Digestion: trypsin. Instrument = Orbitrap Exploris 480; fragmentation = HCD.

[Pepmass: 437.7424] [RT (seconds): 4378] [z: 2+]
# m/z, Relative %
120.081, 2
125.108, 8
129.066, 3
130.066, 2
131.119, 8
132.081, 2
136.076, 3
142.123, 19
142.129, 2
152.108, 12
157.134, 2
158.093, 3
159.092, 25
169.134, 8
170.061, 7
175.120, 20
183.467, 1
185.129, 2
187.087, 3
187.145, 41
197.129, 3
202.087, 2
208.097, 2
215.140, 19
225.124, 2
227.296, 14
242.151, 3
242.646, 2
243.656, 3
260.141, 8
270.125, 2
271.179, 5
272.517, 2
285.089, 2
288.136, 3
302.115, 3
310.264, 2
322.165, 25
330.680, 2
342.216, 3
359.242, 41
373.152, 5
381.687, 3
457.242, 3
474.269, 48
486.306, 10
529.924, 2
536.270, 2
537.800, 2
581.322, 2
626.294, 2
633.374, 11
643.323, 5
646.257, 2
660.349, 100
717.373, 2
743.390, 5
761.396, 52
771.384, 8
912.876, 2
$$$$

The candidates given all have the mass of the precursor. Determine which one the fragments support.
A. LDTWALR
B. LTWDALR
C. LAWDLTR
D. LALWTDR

Choice B, LTWDALR.

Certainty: very high
Peak identities:
175.120  y1 +R
359.242  y3 +AL
474.269  y4 +D
660.349  y5 +W
330.680  y5++
761.396  y6 +T
215.140  b2 +LT
158.093  y1-NH3
271.179  y2-NH3
342.216  y3-NH3
457.242  y4-NH3
643.323  y5-NH3
322.165  y5-NH3++
743.390  y6-H2O
197.129  b2-H2O
187.145  a2
157.134  internal AL-CO
185.129  internal AL
260.141  internal TW-CO
270.125  internal TW-H2O
288.136  internal TW
302.115  internal WD
373.152  internal WDA
159.092  W immonium